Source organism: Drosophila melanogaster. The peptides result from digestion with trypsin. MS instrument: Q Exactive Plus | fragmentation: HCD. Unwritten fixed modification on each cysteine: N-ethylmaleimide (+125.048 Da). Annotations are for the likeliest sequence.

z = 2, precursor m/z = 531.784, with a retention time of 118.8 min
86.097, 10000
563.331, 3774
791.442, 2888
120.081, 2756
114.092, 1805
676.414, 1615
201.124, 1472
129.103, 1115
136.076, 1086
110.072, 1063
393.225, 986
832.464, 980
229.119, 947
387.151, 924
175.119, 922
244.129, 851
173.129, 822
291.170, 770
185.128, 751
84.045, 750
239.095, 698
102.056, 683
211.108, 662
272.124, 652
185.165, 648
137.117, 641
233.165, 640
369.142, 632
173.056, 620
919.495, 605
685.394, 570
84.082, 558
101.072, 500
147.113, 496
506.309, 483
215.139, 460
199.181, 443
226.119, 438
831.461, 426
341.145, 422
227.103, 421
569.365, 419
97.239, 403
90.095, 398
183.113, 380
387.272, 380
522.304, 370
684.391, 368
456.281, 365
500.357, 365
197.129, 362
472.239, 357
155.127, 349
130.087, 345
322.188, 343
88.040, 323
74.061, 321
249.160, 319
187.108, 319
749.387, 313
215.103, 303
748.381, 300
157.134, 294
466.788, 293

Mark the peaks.
mz,ion
175.119,y_1
322.188,y_2
393.225,y_3
506.309,y_4
563.331,y_5
676.414,y_6
791.442,y_7
173.056,b_2
272.124,b_3
387.151,b_4
369.142,b_4-H2O
88.040,a_1
244.129,a_3
157.134,IA-CO internal
185.128,IA internal
187.108,VD-CO internal
201.124,DL-CO internal
215.103,VD internal
229.119,DL internal
86.097,imm. L/I
120.081,imm. F

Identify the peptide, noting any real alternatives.
N[Deamidated]GVDLGIAFR
Confidence: 98%
Close rivals: -

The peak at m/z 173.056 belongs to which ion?
m/z 173.056 is b_2: the first 2 residues (NG), charge 1+.

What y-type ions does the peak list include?
y1, y2, y3, y4, y5, y6 and y7.